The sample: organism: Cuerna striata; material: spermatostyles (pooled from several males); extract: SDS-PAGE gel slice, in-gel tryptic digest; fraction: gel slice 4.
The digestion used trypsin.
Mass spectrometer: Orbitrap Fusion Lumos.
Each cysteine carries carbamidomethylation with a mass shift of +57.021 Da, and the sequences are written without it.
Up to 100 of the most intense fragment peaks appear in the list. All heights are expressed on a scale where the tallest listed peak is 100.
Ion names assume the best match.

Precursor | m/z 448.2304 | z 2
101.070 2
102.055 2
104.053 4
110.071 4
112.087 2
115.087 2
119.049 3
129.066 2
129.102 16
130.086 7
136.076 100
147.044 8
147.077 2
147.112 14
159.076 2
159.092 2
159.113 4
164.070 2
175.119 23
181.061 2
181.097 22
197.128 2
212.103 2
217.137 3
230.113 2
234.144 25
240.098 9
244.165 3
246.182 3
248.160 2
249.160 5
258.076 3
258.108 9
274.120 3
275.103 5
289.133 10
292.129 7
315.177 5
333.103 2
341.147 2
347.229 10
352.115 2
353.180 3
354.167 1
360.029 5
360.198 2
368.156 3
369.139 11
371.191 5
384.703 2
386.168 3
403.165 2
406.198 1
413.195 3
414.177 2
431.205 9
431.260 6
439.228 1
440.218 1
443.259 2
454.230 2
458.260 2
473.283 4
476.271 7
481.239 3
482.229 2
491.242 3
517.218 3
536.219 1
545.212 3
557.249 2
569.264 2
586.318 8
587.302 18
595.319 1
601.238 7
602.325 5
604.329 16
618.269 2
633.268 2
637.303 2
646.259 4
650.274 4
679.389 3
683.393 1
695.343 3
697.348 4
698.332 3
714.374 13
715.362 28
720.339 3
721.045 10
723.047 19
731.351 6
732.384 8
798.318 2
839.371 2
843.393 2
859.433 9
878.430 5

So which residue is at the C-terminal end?
Lysine, written K.

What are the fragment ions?
ion	m/z
y(1) +K	147.112
y(2) +S	234.144
y(3) +I	347.229
y(4) +E	476.271
y(5) +Q	604.329
y(6) +Q	732.384
b(2) +YQ	292.129
y(1)-H2O	129.102
y(1)-NH3	130.086
y(4)-H2O	458.260
y(5)-H2O	586.318
y(5)-NH3	587.302
y(6)-H2O	714.374
y(6)-NH3	715.362
b(2)-H2O	274.120
b(2)-NH3	275.103
b(3)-NH3	403.165
p-H2O++	439.228
internal QE-CO	230.113
internal QE-H2O	240.098
internal QE	258.108
internal QEI-H2O	353.180
internal QQE-H2O	368.156
internal QEI	371.191
internal QQE	386.168
Q immonium	101.070
E immonium	102.055
Y immonium	136.076

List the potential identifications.
1. YQQEISK (0.99)

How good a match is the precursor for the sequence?
Compared with the calculated m/z (448.2296), the error amounts to +1.7 ppm.

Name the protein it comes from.
Mitochondrial pyruvate carrier (g.24848, A0A1B6EIL0, Cuerna arida), residues 109 to 115.

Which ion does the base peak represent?
Assignment for m/z 136.076: Y immonium, i.e. the immonium ion of tyrosine.